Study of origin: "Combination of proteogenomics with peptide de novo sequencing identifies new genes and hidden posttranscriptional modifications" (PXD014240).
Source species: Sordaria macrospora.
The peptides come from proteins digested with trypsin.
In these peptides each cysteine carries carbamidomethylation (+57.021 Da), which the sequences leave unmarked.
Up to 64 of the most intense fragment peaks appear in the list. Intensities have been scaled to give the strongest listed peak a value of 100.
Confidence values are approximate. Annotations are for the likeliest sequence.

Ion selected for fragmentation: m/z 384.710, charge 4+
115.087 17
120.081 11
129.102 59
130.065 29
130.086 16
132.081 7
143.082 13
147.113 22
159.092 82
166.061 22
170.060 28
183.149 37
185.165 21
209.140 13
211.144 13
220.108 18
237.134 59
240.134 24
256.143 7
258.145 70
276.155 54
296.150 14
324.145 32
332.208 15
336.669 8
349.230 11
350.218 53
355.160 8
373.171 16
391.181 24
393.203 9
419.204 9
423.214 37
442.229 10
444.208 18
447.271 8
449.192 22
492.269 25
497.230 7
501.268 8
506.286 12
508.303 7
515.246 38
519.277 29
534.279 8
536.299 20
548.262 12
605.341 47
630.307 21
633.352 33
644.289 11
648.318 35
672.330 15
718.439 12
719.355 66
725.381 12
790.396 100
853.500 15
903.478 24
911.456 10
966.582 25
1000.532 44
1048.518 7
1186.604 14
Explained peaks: y7 (790.396); immonium W (159.092); y2-H2O (258.145); y6 (719.355); internal VH (237.134); y1-H2O (129.102); y2 (276.155); b3 (350.218); y9 (1000.532); internal PI-CO (183.149); internal VHW (423.214); y5 (648.318); b5 (633.352); internal HW (324.145); y4 (519.277); y3 (391.181); y8 (903.478); y1 (147.113); y5-H2O (630.307); a2 (185.165); b4 (536.299); internal AEKD (444.208); internal AA-CO (115.087); y1-NH3 (130.086); y3-H2O (373.171); b3-H2O (332.208); internal HW-CO (296.150); y10 (1186.604); internal PI (211.144); internal VH-CO (209.140); internal AA (143.082); y4-H2O (501.268); internal HWPI (534.279); a4 (508.303)
Matches:
1) LVHWPIAAEKDEK 0.99
Mods: none; Molecular formula: C71H110N18O20; Calculated monoisotopic mass: 1534.8144 Da; Cleavages seen: 10 of 12; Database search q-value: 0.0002; Protein: NADP-dependent oxidoreductase domain-containing protein (SMACR_05610, A0A8S8ZPD0); Position in protein: 118-130; Taxon: Sordaria macrospora; Observed mass: 1534.811 Da; Specificity: one end was not made by the enzyme; Residues the ladder does not order: L1-H3